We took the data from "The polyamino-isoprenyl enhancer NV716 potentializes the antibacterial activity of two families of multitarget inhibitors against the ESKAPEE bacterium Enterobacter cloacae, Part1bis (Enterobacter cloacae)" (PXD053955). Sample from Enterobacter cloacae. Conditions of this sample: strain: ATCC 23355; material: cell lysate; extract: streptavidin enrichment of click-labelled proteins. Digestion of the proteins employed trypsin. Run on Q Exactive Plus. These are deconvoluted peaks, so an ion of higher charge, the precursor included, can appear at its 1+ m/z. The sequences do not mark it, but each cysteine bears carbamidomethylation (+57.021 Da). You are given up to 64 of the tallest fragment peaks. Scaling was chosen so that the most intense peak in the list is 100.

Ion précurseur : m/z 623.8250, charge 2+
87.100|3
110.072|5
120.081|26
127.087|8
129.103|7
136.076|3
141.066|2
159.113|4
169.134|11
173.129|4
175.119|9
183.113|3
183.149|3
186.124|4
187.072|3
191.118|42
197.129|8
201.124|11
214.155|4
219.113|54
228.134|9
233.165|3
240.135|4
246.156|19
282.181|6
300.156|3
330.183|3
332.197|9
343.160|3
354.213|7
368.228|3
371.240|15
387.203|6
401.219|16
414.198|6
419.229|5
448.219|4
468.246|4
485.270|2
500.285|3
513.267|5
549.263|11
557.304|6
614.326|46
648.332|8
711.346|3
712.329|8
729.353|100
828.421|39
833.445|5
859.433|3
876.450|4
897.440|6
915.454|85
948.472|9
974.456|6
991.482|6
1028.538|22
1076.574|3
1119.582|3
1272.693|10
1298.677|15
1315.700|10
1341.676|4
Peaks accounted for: 175.119 is y1+; 371.240 is y3+; 500.285 is y4+; 557.304 is y5+; 614.326 is y6+; 729.353 is y7+; 828.421 is y8+; 915.454 is y9+; 1028.538 is y10+; 219.113 is b2+; 332.197 is b3+; 419.229 is b4+; 354.213 is y3-NH3+; 711.346 is y7-H2O+; 712.329 is y7-NH3+; 897.440 is y9-H2O+; 401.219 is b4-H2O+; 191.118 is a2+; 169.134 is PV-CO internal; 173.129 is IS-CO internal; 183.113 is IS-H2O internal; 187.072 is GE internal; 197.129 is PV internal; 201.124 is IS internal; 120.081 is F immonium
Best match: AFISVN[Deamidated]GGEPVR
Match confidence: 0.99
Close rivals: none close
Mods: deamidation on N6 | Monoisotopic mass: 1245.6354 Da | Bond coverage: 9 of 11 | From protein: Propionate kinase (tdcD, A0A7H8UDL1) | Observed mass: 1245.635 Da | Stretches of unproven order: A1-F2, P10-V11